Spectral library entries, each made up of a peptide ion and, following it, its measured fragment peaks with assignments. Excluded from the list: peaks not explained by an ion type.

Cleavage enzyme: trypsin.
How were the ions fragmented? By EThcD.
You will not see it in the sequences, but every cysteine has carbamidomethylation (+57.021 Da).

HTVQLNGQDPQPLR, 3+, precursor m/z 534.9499
155.093 ; intensité 3 c1
159.100 ; intensité 3 z1
175.119 ; intensité 9 y1
193.131 ; intensité 3 y3^2
239.114 ; intensité 2 b2
290.166 ; intensité 2 b5^2
301.113 ; intensité 2 internal GQD
305.687 ; intensité 35 y5^2
338.182 ; intensité 2 b3
347.187 ; intensité 6 b6^2
355.208 ; intensité 5 c3
363.200 ; intensité 9 y6^2
375.698 ; intensité 7 b7^2
384.211 ; intensité 6 c7^2
385.255 ; intensité 19 y3
415.157 ; intensité 2 internal NGQD
430.722 ; intensité 3 b8-18^2
431.215 ; intensité 5 b8-17^2
439.727 ; intensité 12 b8^2
455.741 ; intensité 9 y8^2
466.240 ; intensité 8 b4
483.267 ; intensité 23 c4
488.235 ; intensité 3 b9-18^2
488.729 ; intensité 11 b9-17^2
497.241 ; intensité 30 b9^2
497.295 ; intensité 13 z4
512.762 ; intensité 5 y9^2
513.314 ; intensité 3 y4
528.946 ; intensité 90 prec-18^3
529.278 ; intensité 100 prec-17^3
545.766 ; intensité 3 b10^2
569.304 ; intensité 3 y10^2
579.324 ; intensité 7 b5
596.350 ; intensité 13 c5
601.284 ; intensité 7 b11-17^2
609.796 ; intensité 15 b11^2
610.366 ; intensité 39 y5
693.367 ; intensité 9 b6
706.352 ; intensité 5 b13-17^2
709.374 ; intensité 4 z6
710.392 ; intensité 15 c6
714.863 ; intensité 10 b13^2
725.393 ; intensité 20 y6
750.388 ; intensité 3 b7
767.414 ; intensité 21 c7
837.433 ; intensité 18 z7
853.451 ; intensité 3 y7
878.447 ; intensité 5 b8
894.453 ; intensité 13 z8
895.471 ; intensité 34 c8
910.473 ; intensité 9 y8
976.446 ; intensité 8 b9-17
993.472 ; intensité 20 b9
1008.496 ; intensité 13 z9
1024.515 ; intensité 3 y9
1107.550 ; intensité 23 c10
1121.579 ; intensité 22 z10
1137.599 ; intensité 3 y10
1249.637 ; intensité 8 z11
1265.659 ; intensité 2 y11
1332.661 ; intensité 5 c12
1348.705 ; intensité 4 z12
1444.732 ; intensité 3 c13-1
1445.743 ; intensité 27 c13
1449.751 ; intensité 18 z13
Probability correct: 0.99

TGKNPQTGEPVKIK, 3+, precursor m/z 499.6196
304.197 ; intensité 63 c3
643.351 ; intensité 79 c6
661.880 ; intensité 39 z12^2
684.384 ; intensité 32 c13^2
697.436 ; intensité 88 z6
801.420 ; intensité 79 c8
855.504 ; intensité 100 z8
1027.513 ; intensité 36 c10
1126.581 ; intensité 61 c11
1194.656 ; intensité 62 z11
1254.673 ; intensité 42 c12
Probability correct: 0.99

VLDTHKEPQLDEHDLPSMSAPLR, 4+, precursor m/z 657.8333
213.160 ; intensité 9 b2
345.213 ; intensité 10 c3
429.729 ; intensité 11 y8^2
440.274 ; intensité 22 z4
446.261 ; intensité 28 c4
527.306 ; intensité 18 z5
583.320 ; intensité 26 c5
589.829 ; intensité 41 c10^2
647.343 ; intensité 36 c11^2
653.582 ; intensité 10 prec-17^4
653.836 ; intensité 8 prec-17^4 isotope
668.825 ; intensité 9 z12^2
711.414 ; intensité 71 c6
711.865 ; intensité 45 c12^2
726.339 ; intensité 19 z13^2
734.348 ; intensité 10 y13^2
745.379 ; intensité 8 z7
748.691 ; intensité 10 b20^3
780.394 ; intensité 98 c13^2
782.881 ; intensité 36 z14^2
790.889 ; intensité 14 y14^2
837.907 ; intensité 100 c14^2
846.910 ; intensité 13 z15^2
903.444 ; intensité 14 y16^2
942.976 ; intensité 16 c16^2
955.514 ; intensité 50 z9
959.958 ; intensité 99 z17^2
1024.005 ; intensité 32 z18^2
1052.012 ; intensité 38 c18^2
1052.513 ; intensité 56 c18^2 isotope
1065.567 ; intensité 32 c9
1070.542 ; intensité 40 z10
1092.535 ; intensité 48 z19^2
1095.527 ; intensité 62 c19^2
1100.546 ; intensité 23 y19^2
1143.058 ; intensité 22 z20^2
1143.560 ; intensité 57 z20^2 isotope
1178.653 ; intensité 16 c10
1179.568 ; intensité 9 c21^2
1200.570 ; intensité 39 z21^2
1207.600 ; intensité 22 z11
1236.113 ; intensité 69 c22^2
1336.640 ; intensité 16 z12
1422.725 ; intensité 8 c12
1452.673 ; intensité 11 z13+1
Probability correct: 0.99

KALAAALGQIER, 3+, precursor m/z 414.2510
175.118 ; intensité 19 y1
217.165 ; intensité 11 c2
301.666 ; intensité 25 y5^2
304.161 ; intensité 21 y2
320.212 ; intensité 29 b7^2
330.249 ; intensité 29 c3
348.723 ; intensité 29 b8^2
358.208 ; intensité 24 y6^2
401.286 ; intensité 20 c4
408.575 ; intensité 14 prec-17^3
417.245 ; intensité 32 y3
455.297 ; intensité 47 b5
469.294 ; intensité 11 b10^2
472.323 ; intensité 40 c5
526.334 ; intensité 77 b6
529.284 ; intensité 57 z4
543.360 ; intensité 38 c6
545.303 ; intensité 27 y4
586.307 ; intensité 11 z5
639.417 ; intensité 24 b7
696.439 ; intensité 12 b8
699.389 ; intensité 44 z6
713.466 ; intensité 100 c8
715.409 ; intensité 11 y6
770.427 ; intensité 34 z7
841.462 ; intensité 23 z8
841.523 ; intensité 20 c9
912.501 ; intensité 23 z9
954.606 ; intensité 21 c10
1025.585 ; intensité 20 z10
1083.650 ; intensité 88 c11
1096.620 ; intensité 11 z11
1097.625 ; intensité 14 z11+1
Probability correct: 0.99

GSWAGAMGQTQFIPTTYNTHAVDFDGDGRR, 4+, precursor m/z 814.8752
348.167 ; intensité 20 c3
476.225 ; intensité 34 c5
487.250 ; intensité 24 z4
488.256 ; intensité 25 z4+1
530.236 ; intensité 20 b6
547.261 ; intensité 18 c6
641.297 ; intensité 27 y17^3
660.309 ; intensité 19 z6+1
678.302 ; intensité 25 c7
722.328 ; intensité 42 z13^2
722.828 ; intensité 42 z13^2 isotope
735.324 ; intensité 18 c8
803.859 ; intensité 99 z14^2
806.367 ; intensité 51 z7
810.627 ; intensité 32 prec-17^4
810.876 ; intensité 28 prec-17^4 isotope
811.124 ; intensité 41 prec-17^4 2nd isotope
811.372 ; intensité 41 prec-17^4 3rd isotope
854.383 ; intensité 79 z15^2
854.885 ; intensité 100 z15^2 isotope
863.385 ; intensité 20 c9
866.078 ; intensité 50 y23^3
952.443 ; intensité 20 y26^3
952.776 ; intensité 48 y26^3 isotope
961.443 ; intensité 42 y17^2
970.781 ; intensité 31 z27^3
1009.976 ; intensité 34 z18^2
1066.496 ; intensité 64 b20-18^2
1092.498 ; intensité 41 c11
1169.053 ; intensité 31 c22^2
1198.065 ; intensité 21 z21^2
1226.567 ; intensité 39 c23^2
1262.086 ; intensité 27 z22^2
1290.601 ; intensité 18 z23^2
1291.101 ; intensité 40 z23^2 isotope
1356.125 ; intensité 28 z24^2
1357.616 ; intensité 62 c25^2
1386.124 ; intensité 80 c26^2
1391.647 ; intensité 27 z25^2
1455.669 ; intensité 27 z27^2
1550.203 ; intensité 70 c29^2
1651.783 ; intensité 51 c16
Probability correct: 0.99